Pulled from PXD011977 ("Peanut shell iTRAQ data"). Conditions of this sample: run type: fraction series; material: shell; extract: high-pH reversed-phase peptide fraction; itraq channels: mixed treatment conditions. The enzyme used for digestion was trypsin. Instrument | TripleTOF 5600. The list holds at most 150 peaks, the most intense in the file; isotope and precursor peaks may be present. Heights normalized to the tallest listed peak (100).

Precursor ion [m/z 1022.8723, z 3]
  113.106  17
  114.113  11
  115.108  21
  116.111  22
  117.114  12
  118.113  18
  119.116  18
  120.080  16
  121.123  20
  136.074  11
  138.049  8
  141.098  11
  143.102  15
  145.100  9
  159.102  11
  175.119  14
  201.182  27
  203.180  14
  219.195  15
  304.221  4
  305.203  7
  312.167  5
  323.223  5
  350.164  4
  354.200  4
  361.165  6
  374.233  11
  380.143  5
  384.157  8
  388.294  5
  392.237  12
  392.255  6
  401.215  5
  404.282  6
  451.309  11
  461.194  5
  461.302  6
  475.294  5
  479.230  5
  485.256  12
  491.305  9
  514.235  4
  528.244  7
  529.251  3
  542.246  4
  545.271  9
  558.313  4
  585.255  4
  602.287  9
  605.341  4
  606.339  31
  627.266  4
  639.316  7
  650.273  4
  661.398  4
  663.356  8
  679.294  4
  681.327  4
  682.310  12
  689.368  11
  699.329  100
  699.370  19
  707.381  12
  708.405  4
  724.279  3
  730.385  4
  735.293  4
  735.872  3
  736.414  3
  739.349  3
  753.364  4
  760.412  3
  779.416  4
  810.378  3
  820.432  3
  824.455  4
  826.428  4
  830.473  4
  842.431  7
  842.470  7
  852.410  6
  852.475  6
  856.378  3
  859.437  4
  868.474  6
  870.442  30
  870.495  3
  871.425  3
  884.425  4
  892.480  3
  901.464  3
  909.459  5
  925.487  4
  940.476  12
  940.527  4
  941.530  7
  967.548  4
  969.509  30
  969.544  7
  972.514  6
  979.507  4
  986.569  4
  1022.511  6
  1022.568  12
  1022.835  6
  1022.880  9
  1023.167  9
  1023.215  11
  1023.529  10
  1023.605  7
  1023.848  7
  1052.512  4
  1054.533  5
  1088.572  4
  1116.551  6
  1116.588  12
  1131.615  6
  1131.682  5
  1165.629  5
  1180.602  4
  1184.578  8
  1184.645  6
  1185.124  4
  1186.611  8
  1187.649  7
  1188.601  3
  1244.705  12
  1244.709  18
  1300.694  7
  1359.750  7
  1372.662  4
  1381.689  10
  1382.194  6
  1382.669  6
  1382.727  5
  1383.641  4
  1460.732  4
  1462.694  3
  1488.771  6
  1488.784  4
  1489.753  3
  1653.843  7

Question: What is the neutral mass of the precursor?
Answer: 3065.595 Da, which is the difference m/z − 1.00728 multiplied by 3.

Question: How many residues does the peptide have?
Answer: It has 22 residues.

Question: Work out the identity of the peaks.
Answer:
y1 175.119
y5 545.271
y6 602.287
y7 699.329
y8 1131.615
y9 1244.709
y10 1359.750
y11 1488.784
y14^2+ 940.476
y18^2+ 1180.602
b1 392.237
b2 491.305
b3 606.339
b4 707.381
b5 870.442
b6 969.509
b7 1116.588
b8 1187.649
b9 1300.694
b15^2+ 1184.645
y5-NH3 528.244
y6-NH3 585.255
y7-H2O 681.327
y7-NH3 682.310
b4-H2O 689.368
internal-DTY 380.143
immonium Y 136.074
reporter ion 113.106
reporter ion 114.113
reporter ion 115.108
reporter ion 116.111
reporter ion 117.114
reporter ion 118.113
reporter ion 119.116
reporter ion 121.123
y5-NH3 iso1 529.251

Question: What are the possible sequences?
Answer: [+304.2054]-SVDTYVFALYDEDLK[+304.2054]PGPGSER
Assignment confidence: 99%

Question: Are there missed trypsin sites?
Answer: It has none.

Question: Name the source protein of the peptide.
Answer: glucan endo-1,3-beta-D-glucosidase (Ahy_A07g035571, A0A445CE38), residues 316 to 337.

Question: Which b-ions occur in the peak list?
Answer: b1, b2, b3, b4, b5, b6, b7, b8, b9 and b15.

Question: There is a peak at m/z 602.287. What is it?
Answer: m/z 602.287 is y6: the last 6 residues (GPGSER), charge 1+.